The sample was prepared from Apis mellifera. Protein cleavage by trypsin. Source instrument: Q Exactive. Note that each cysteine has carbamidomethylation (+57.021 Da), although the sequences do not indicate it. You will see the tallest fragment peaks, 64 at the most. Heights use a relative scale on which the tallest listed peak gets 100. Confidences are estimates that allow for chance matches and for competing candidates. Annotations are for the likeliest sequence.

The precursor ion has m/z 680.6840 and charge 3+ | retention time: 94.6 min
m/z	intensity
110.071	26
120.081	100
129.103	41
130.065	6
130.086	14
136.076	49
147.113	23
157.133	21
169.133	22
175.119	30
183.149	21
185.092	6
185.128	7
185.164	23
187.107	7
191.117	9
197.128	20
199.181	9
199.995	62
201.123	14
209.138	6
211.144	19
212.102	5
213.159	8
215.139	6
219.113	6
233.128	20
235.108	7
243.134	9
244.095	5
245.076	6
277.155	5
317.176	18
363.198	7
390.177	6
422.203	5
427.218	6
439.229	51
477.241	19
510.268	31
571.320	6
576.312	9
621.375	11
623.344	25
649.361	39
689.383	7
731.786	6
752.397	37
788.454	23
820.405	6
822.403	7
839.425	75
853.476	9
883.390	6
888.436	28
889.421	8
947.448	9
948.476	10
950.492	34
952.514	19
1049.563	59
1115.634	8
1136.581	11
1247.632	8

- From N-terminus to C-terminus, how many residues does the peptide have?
  The peptide has 18 residues.

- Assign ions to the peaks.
  175.119 y1 +R, 363.198 y3 +ST, 510.268 y4 +F, 623.344 y5 +I, 752.397 y6 +E, 839.425 y7 +S, 952.514 y8 +L, 1049.563 y9 +P, 1136.581 y10 +S, 213.159 b2 +LV, 822.403 y7-NH3, 1247.632 y11-NH3, 185.164 a2, 427.218 int(PLSE), 120.081 immonium F

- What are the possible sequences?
  LVTEEGFQSPLSEIFSTR
Match confidence: 99%

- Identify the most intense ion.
  m/z 120.081 = immonium F; the immonium ion of phenylalanine.